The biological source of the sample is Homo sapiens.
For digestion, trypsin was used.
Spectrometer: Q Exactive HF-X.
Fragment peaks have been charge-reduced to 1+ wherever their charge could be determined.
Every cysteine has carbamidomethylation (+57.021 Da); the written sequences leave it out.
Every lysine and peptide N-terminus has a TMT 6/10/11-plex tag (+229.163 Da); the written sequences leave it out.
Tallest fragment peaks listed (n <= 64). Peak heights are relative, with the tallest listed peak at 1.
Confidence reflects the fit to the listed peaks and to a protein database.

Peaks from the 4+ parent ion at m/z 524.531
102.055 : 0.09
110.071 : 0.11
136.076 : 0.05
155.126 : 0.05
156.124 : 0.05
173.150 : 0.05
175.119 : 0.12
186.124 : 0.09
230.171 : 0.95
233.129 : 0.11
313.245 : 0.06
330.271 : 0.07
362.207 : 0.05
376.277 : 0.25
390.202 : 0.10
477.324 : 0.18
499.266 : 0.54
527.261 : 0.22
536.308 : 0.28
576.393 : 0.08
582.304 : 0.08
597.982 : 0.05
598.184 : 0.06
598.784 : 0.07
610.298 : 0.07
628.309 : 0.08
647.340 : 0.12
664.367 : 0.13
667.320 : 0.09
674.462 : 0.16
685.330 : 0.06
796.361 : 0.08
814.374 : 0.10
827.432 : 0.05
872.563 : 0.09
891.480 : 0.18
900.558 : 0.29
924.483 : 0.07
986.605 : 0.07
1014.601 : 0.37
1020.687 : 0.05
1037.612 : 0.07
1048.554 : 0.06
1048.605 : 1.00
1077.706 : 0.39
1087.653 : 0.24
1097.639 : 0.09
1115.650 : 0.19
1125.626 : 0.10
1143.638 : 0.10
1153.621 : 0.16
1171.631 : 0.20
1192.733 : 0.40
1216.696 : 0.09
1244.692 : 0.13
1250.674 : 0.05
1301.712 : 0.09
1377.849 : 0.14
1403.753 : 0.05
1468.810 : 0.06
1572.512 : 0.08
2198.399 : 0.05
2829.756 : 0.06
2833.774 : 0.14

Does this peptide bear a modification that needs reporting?
No, none to report.

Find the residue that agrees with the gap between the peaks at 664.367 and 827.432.
Measured gap 163.065 versus residue mass 163.063: a match to tyrosine (Y).

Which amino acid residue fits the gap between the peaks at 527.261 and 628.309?
The peaks are 101.048 apart, matching threonine (T) with residue mass 101.048.

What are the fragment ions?
102.06 is imm. E; 110.07 is imm. H; 136.08 is imm. Y; 230.17 is whole tag; 362.21 is a1; 376.28 is y1; 390.20 is b1; 499.27 is a2; 527.26 is b2; 536.31 is y2; 610.30 is b3-H2O; 628.31 is b3; 647.34 is y3-NH3; 664.37 is y3; 667.32 is b4-H2O; 685.33 is b4; 796.36 is b5-H2O; 814.37 is b5; 827.43 is y4; 924.48 is y5; 1143.64 is a6; 1153.62 is b6-H2O; 1171.63 is b6; 1250.67 is b7-H2O

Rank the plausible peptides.
CHTGEKPYQCK - very high

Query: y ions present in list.
y1, y2, y3, y4 and y5.

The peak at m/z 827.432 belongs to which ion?
m/z 827.432 represents y4, namely the last 4 residues (YQCK), charge 1+.

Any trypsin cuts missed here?
There are none.